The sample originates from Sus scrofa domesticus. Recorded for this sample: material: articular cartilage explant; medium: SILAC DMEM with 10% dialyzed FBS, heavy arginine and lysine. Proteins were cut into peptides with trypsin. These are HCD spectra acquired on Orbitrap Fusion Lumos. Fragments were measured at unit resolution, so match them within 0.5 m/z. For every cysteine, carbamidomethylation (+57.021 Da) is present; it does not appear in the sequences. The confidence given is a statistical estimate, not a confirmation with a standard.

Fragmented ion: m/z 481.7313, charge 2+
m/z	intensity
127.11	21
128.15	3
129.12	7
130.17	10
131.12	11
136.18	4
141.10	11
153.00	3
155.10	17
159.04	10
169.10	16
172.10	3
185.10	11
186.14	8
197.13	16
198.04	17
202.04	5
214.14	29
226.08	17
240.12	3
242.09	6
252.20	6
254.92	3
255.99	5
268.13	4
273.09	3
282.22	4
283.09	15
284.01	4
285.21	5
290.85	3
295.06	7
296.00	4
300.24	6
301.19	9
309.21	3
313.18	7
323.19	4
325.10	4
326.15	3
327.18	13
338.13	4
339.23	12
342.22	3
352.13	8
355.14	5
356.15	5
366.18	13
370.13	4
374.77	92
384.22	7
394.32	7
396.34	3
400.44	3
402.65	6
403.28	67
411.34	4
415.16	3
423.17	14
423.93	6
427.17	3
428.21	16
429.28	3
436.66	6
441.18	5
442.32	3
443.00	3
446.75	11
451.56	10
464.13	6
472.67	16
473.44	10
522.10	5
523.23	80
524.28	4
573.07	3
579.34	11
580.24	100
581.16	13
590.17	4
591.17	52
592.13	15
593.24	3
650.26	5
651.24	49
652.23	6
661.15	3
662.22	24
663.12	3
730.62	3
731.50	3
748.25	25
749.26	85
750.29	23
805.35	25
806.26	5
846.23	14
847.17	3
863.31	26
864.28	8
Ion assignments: 185.10: y1 | 428.21: y3 | 591.17: y4 | 662.22: y5 | 749.26: y6 | 863.31: y7 | 214.14: b2 | 301.19: b3 | 355.14: b4-NH3 | 273.09: a3 | 283.09: b3-H2O or y2-NH3 | 472.67: precursor-H2O(2+) | 429.28: y3 M+1 | 592.13: y4 M+1 | 750.29: y6 M+1 | 864.28: y7 M+1
Best candidate: VNSAYQDR[Label:13C(6)15N(4)]
Assignment confidence: firm, 99%
Other candidates: n/a
Modified residues: a heavy SILAC label on R8
Elemental formula: C33[13C]6H61N9[15N]4O15
Mass error: -1.3 ppm
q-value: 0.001
Neutral mass: 961.448 Da